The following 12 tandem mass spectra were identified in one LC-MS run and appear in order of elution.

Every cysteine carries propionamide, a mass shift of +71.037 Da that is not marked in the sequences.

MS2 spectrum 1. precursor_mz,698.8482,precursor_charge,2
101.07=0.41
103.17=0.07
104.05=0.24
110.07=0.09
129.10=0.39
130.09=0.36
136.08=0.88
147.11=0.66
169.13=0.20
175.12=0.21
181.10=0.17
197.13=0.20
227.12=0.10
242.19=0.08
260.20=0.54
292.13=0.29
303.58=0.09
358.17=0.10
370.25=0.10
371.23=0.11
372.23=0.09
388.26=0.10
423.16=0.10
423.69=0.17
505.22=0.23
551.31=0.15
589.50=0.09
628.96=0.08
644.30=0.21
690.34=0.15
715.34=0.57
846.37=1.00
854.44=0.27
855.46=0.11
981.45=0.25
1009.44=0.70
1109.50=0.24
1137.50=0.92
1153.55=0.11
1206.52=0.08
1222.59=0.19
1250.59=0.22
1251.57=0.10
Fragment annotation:
- y1, 147.11
- y2, 260.20
- y3, 388.26
- y4, 551.31
- y10, 1153.55
- b6, 644.30
- b7, 715.34
- b7++, 358.17
- b8, 846.37
- b8++, 423.69
- b9, 1009.44
- b9++, 505.22
- b10, 1137.50
- b11, 1250.59
- y1-H2O, 129.10
- y1-NH3, 130.09
- y2-H2O, 242.19
- y3-H2O, 370.25
- y3-NH3, 371.23
- b2-NH3, 227.12
- a9, 981.45
- a10, 1109.50
- a11, 1222.59
- precursor-NH3++, 690.34
- int YQ, 292.13
- imm Q, 101.07
- imm M, 104.05
- imm Y, 136.08
Proposed peptides:
1. SRAEAEAMYQIK	0.99
Calculated mass: 1395.6816 Da
Precursor mass error: +0.1 ppm
Intensity explained: 83%
Cleavages seen: 7 of 11
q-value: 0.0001

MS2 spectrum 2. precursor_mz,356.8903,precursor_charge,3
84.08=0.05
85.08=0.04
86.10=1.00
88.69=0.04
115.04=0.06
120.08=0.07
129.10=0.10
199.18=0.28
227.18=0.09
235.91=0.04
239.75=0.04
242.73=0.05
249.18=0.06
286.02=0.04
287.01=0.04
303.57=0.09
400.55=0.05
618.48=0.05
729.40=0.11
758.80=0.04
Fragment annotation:
- y6, 729.40
- b2, 227.18
- y1-H2O, 129.10
- a2, 199.18
- imm K-NH3, 84.08
- imm L/I, 86.10
- imm F, 120.08
Proposed peptides:
1. ILIAFINHK	0.85
2. something else	0.15
Calculated mass: 1067.6492 Da
Precursor mass error: -0.1 ppm
Intensity explained: 73%
Cleavages seen: 2 of 8
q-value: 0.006

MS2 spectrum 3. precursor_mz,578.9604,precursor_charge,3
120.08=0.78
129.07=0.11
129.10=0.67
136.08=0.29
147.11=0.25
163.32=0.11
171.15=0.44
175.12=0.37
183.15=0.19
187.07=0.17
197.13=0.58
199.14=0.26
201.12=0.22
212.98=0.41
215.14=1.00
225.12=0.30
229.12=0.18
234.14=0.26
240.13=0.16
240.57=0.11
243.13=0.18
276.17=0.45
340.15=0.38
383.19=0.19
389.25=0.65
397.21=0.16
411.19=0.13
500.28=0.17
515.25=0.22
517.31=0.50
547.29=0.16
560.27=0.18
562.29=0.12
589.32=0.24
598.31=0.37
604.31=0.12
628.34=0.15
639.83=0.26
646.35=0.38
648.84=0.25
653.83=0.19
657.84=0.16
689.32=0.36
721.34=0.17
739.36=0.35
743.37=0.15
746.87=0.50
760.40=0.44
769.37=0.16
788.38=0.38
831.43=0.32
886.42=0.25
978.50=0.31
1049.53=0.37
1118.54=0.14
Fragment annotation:
- y1, 175.12
- y2, 276.17
- y3, 389.25
- y4, 517.31
- y5, 646.35
- y6, 760.40
- y7, 831.43
- y8, 978.50
- y9, 1049.53
- y10++, 589.32
- y13++, 746.87
- b2, 243.13
- y4-NH3, 500.28
- y5-H2O, 628.34
- y6-NH3, 743.37
- b2-H2O, 225.12
- b3-H2O, 340.15
- b4-H2O, 411.19
- b7-H2O, 739.36
- b8-H2O, 886.42
- b13-H2O++, 721.34
- a2, 215.14
- int DA, 187.07
- int LD-CO, 201.12
- int LD, 229.12
- imm F, 120.08
Proposed peptides:
1. ELDAEKAFANEQLTR	0.99
Calculated mass: 1733.8584 Da
Precursor mass error: +0.5 ppm
Intensity explained: 56%
Cleavages seen: 11 of 14
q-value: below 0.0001

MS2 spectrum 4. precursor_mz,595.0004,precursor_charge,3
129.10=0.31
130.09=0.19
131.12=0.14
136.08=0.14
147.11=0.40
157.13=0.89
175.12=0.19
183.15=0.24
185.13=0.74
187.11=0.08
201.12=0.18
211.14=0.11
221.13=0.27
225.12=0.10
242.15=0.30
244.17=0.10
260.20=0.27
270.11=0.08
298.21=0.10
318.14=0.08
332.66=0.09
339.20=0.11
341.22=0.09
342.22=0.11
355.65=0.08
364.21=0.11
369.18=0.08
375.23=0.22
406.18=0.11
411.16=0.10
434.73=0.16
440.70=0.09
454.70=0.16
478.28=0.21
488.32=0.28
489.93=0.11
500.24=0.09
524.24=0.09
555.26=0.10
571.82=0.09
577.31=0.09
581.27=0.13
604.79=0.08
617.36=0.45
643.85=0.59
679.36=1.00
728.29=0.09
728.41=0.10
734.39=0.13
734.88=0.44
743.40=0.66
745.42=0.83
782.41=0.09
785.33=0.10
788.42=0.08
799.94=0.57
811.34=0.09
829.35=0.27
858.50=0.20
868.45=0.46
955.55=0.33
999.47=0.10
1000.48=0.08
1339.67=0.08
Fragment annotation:
- y1, 147.11
- y2, 260.20
- y9++, 571.82
- y11++, 643.85
- y12++, 679.36
- y13++, 743.40
- y14++, 799.94
- b2, 185.13
- b3, 298.21
- y1-H2O, 129.10
- y1-NH3, 130.09
- y13-H2O++, 734.39
- y13-NH3++, 734.88
- a2, 157.13
- int LQ, 242.15
Proposed peptides:
1. ALLQAGSSRPWQEVLK	0.90
Calculated mass: 1781.9788 Da
Precursor mass error: +0.3 ppm
Intensity explained: 46%
Cleavages seen: 7 of 15
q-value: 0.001
Probable co-eluting peptide: SGHELGM[+15.9949]TPLQELSLR, 3+, precursor 595.31. Ions: y1 175.12, y3 375.23, b4 411.16, y4 488.32, b5 524.24, b6 581.27, y5 617.36, y6 745.42, b8 829.35

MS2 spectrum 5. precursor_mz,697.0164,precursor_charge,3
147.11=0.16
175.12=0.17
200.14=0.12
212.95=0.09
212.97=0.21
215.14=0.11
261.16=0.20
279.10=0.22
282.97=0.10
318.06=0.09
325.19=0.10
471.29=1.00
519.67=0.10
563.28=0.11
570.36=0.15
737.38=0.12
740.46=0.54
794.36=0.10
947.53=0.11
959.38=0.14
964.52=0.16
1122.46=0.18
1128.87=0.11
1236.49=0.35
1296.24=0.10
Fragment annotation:
- y1, 147.11
- y2, 261.16
- y4, 471.29
- y5, 570.36
- y7, 740.46
- b2, 279.10
- b10, 959.38
- b12, 1236.49
- int PIN, 325.19
Proposed peptides:
1. YDVAGHSGDGYNIGLVPINK	0.90
Calculated mass: 2088.0276 Da
Precursor mass error: -0.1 ppm
Intensity explained: 59%
Cleavages seen: 8 of 19
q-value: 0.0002

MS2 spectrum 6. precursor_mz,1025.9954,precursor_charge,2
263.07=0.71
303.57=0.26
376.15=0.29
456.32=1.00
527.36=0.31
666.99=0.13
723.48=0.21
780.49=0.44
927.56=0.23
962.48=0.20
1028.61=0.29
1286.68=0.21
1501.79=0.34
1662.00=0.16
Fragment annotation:
- y4, 456.32
- y5, 527.36
- y7, 723.48
- y8, 780.49
- y9, 927.56
- y10, 1028.61
- y12, 1286.68
- y14, 1501.79
- b2, 263.07
- b3, 376.15
Proposed peptides:
1. DM[+15.9949]LCSQEETFGPVAPVIK	0.99
Calculated mass: 2049.9751 Da
Precursor mass error: +0.6 ppm
Intensity explained: 84%
Cleavages seen: 10 of 17
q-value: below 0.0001

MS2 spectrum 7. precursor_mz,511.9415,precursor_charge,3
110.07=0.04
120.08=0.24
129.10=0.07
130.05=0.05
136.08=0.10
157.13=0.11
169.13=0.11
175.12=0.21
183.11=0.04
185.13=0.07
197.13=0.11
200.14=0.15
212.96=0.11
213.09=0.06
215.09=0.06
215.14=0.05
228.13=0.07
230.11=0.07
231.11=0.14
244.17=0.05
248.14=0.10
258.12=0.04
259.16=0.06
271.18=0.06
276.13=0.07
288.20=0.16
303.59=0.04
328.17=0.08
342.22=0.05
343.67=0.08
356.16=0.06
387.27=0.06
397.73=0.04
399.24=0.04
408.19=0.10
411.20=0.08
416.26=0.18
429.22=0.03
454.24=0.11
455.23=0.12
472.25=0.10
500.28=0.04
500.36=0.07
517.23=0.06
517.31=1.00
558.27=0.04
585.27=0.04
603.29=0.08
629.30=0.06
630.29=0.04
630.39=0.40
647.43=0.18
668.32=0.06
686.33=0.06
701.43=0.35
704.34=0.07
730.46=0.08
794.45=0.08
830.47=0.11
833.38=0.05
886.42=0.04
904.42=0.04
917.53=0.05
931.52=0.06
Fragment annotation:
- y1, 175.12
- y2, 288.20
- y3, 416.26
- y4, 517.31
- y4++, 259.16
- y5, 630.39
- y6, 701.43
- y7, 830.47
- y8, 931.52
- b2, 276.13
- b4, 472.25
- b5, 603.29
- b6, 704.34
- b7, 833.38
- b8, 904.42
- y2-NH3, 271.18
- y3-NH3, 399.24
- y4-NH3, 500.28
- y6-H2O++, 342.22
- b2-H2O, 258.12
- b3-NH3, 356.16
- b4-H2O, 454.24
- b4-NH3, 455.23
- b6-H2O, 686.33
- b8-H2O, 886.42
- a2, 248.14
- int AI-CO, 157.13
- int PV-CO, 169.13
- int AI, 185.13
- int PV, 197.13
- int IT, 215.14
- int TQ, 230.11
- int PVM, 328.17
- int PVMT, 429.22
- imm F, 120.08
Proposed peptides:
1. QFPVMTEAITQIR	0.99
Calculated mass: 1532.8021 Da
Precursor mass error: +0.4 ppm
Intensity explained: 68%
Cleavages seen: 10 of 12
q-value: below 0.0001
Probable co-eluting peptide: NLM[+15.9949]FLVLR, 2+, precursor 511.30. Ions: b2 228.13, y3 387.27, y4 500.36, y5 647.43, y6 794.45

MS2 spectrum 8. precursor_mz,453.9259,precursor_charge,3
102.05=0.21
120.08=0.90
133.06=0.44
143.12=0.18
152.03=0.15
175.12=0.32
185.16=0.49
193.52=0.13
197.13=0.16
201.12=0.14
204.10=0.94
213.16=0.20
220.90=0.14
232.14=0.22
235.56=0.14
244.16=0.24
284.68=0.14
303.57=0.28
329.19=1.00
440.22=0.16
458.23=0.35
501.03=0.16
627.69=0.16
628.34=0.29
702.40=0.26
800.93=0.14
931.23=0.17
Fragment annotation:
- y1, 175.12
- y2, 232.14
- y3, 329.19
- y4, 458.23
- y6, 628.34
- b2, 213.16
- y4-H2O, 440.22
- a2, 185.16
- imm E, 102.05
- imm F, 120.08
Proposed peptides:
1. LVITASFGIEPGR	0.99
Calculated mass: 1358.7558 Da
Precursor mass error: +0.1 ppm
Intensity explained: 51%
Cleavages seen: 6 of 12
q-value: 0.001

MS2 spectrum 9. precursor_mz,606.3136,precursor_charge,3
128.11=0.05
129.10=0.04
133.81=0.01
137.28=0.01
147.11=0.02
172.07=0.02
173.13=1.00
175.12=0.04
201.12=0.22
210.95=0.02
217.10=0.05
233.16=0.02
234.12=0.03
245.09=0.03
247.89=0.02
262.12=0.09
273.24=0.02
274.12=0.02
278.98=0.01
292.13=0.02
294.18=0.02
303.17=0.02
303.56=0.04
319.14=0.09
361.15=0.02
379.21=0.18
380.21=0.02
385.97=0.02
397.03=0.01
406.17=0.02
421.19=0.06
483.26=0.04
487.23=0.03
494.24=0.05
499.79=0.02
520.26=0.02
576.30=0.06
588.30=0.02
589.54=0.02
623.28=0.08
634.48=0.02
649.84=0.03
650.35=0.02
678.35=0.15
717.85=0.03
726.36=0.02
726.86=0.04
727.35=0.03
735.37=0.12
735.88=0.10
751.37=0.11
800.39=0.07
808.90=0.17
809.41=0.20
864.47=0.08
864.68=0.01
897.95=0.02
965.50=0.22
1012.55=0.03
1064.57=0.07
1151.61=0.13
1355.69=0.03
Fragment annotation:
- y1, 175.12
- y3, 379.21
- y4, 494.24
- y5, 623.28
- y6, 751.37
- y8, 965.50
- y8++, 483.26
- y9, 1064.57
- y10, 1151.61
- y10++, 576.30
- y11++, 649.84
- y12, 1355.69
- y12++, 678.35
- y13++, 735.37
- y14++, 808.90
- b2, 201.12
- y13-H2O++, 726.36
- y13-NH3++, 726.86
- y14-NH3++, 800.39
- a2, 173.13
- int NG, 172.07
- int FN-CO, 234.12
- int FN, 262.12
- int GFS-H2O, 274.12
- int GFS, 292.13
- int FNG, 319.14
- y14++ isotope, 809.41
Proposed peptides:
1. SIFNGFSVTLKEDGFR	0.99
Calculated mass: 1815.9155 Da
Precursor mass error: +1.9 ppm
Intensity explained: 77%
Cleavages seen: 12 of 15
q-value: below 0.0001

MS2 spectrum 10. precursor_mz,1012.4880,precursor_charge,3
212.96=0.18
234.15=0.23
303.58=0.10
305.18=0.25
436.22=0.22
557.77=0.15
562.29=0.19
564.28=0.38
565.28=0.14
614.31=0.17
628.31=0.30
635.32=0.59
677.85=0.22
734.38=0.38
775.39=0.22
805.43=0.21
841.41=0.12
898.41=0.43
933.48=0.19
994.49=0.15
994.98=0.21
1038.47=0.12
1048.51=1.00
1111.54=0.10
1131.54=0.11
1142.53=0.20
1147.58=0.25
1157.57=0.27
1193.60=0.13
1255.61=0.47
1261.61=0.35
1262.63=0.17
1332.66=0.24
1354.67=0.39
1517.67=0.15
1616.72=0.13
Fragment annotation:
- y2, 234.15
- y3, 305.18
- y4, 436.22
- y6, 564.28
- y7, 635.32
- y8, 734.38
- y9, 805.43
- y10, 933.48
- y11, 1048.51
- y12, 1147.58
- y13, 1261.61
- y14, 1332.66
- y17++, 841.41
- b9, 898.41
- b11, 1142.53
- b12, 1255.61
- b12++, 628.31
- b13, 1354.67
- b13++, 677.85
- b19++, 994.49
- y12-H2O++, 565.28
- y16-NH3, 1517.67
Proposed peptides:
1. VSM[+15.9949]ELGGHAPFIVFDSANVDQAVAGAMASK	0.99
Calculated mass: 3034.4528 Da
Precursor mass error: -3.5 ppm
Intensity explained: 75%
Cleavages seen: 16 of 29
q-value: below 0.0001

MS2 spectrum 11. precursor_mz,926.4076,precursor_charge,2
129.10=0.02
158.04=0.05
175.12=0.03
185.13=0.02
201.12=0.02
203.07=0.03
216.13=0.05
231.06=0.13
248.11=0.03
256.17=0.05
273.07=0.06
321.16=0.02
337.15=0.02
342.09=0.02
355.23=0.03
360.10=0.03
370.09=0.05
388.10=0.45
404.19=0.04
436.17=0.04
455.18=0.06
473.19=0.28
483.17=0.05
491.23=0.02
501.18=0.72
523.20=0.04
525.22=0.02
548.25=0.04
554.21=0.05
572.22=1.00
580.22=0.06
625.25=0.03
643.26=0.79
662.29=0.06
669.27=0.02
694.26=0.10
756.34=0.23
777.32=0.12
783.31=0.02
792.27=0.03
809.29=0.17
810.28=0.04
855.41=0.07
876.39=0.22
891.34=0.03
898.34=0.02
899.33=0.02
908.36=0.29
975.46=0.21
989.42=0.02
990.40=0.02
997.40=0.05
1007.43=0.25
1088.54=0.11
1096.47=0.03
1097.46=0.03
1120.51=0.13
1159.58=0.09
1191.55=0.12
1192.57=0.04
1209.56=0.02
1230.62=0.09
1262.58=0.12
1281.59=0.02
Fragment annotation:
- y2, 321.16
- y4, 525.22
- y6, 669.27
- y7, 783.31
- y8, 898.34
- y9, 997.40
- y10, 1096.47
- y11, 1209.56
- b1, 158.04
- b2, 273.07
- b3, 388.10
- b4, 501.18
- b5, 572.22
- b6, 643.26
- b7, 756.34
- b8, 855.41
- y1-H2O, 129.10
- y3-CH4SO, 404.19
- y5-CH4SO, 548.25
- y11-H2O, 1191.55
- y12-H2O, 1262.58
- b3-H2O, 370.09
- b4-H2O, 483.17
- b5-H2O, 554.21
- b6-H2O, 625.25
- a3, 360.10
- a4, 473.19
- int IA, 185.13
- int DD-CO, 203.07
- int DD, 231.06
- int IAA, 256.17
- int AALV, 355.23
Proposed peptides:
1. [+42.0106]-DDDIAALVVDNGSGM[+15.9949]CK	0.99
Calculated mass: 1850.8026 Da
Precursor mass error: -1.1 ppm
Intensity explained: 65%
Cleavages seen: 13 of 16
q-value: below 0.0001

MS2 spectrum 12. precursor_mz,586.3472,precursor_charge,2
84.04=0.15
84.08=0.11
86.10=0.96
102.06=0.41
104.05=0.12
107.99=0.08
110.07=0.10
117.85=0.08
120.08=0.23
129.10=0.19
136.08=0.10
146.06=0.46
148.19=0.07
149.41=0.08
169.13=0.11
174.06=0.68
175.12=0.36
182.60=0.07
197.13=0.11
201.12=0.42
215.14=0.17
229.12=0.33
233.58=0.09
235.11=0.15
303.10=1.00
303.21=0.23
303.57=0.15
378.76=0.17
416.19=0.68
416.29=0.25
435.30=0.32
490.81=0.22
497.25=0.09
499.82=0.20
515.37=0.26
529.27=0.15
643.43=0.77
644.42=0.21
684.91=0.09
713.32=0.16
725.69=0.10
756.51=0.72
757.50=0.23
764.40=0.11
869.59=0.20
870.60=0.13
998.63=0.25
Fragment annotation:
- y1, 175.12
- y2, 303.21
- y3, 416.29
- y4, 515.37
- y5, 643.43
- y6, 756.51
- y6++, 378.76
- y7, 869.59
- y7++, 435.30
- y8, 998.63
- y8++, 499.82
- b1, 174.06
- b2, 303.10
- b3, 416.19
- b4, 529.27
- y8-H2O++, 490.81
- a1, 146.06
- imm E-H2O, 84.04
- imm K-NH3, 84.08
- imm L/I, 86.10
- imm E, 102.06
- imm M, 104.05
Proposed peptides:
1. [+42.0106]-MELLQVLKR	0.99
Calculated mass: 1170.6795 Da
Precursor mass error: +0.3 ppm
Intensity explained: 70%
Cleavages seen: 8 of 8
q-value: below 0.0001

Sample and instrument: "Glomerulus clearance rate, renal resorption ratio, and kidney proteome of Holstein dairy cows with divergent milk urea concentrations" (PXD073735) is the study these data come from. The sample material stems from Bos taurus. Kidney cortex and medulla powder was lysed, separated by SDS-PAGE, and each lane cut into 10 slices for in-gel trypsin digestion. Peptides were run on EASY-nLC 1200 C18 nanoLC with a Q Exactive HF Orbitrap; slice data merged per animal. Protein cleavage by trypsin. MS used: Q Exactive HF.